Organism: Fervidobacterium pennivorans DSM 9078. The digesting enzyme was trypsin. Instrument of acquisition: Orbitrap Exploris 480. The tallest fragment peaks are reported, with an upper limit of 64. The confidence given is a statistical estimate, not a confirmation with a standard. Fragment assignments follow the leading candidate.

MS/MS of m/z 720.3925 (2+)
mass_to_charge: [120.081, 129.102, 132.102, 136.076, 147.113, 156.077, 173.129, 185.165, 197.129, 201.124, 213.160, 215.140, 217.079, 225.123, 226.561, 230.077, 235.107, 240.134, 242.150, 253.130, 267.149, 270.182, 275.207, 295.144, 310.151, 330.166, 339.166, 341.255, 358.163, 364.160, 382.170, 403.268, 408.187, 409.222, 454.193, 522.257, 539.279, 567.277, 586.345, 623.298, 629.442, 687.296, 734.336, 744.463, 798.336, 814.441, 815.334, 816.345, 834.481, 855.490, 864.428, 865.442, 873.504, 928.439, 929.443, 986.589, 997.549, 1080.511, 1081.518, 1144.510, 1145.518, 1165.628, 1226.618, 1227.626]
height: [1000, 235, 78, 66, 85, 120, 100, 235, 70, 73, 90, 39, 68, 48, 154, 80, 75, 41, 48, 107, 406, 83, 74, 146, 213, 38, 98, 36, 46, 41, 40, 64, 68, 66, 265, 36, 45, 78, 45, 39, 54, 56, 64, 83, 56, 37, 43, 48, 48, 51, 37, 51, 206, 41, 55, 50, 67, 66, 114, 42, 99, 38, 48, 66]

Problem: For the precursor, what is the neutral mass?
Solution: It comes to 1438.770 Da, via (m/z − 1.00728) × 2.

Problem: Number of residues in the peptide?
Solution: 12 residues long.

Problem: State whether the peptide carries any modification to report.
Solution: Yes. Present: cyclisation to pyroglutamate on the N-terminus.

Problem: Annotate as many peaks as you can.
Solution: y1 +K 147.113; y2 +K 275.207; y3 +Q 403.268; y6 +DLI 744.463; y7 +E 873.504; y8 +I 986.589; b2 +[-17.0265]-QL 225.123; b3 +N 339.166; b4 +D 454.193; b5 +I 567.277; y1-H2O 129.102; y7-H2O 855.490; a2 197.129; a5 539.279

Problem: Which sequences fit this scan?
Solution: [-17.0265]-QLNDIEDLIQKK
How sure: 99%

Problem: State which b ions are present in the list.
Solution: b2, b3, b4 and b5.

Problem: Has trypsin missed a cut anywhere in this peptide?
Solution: Yes: after K11 (1 in all).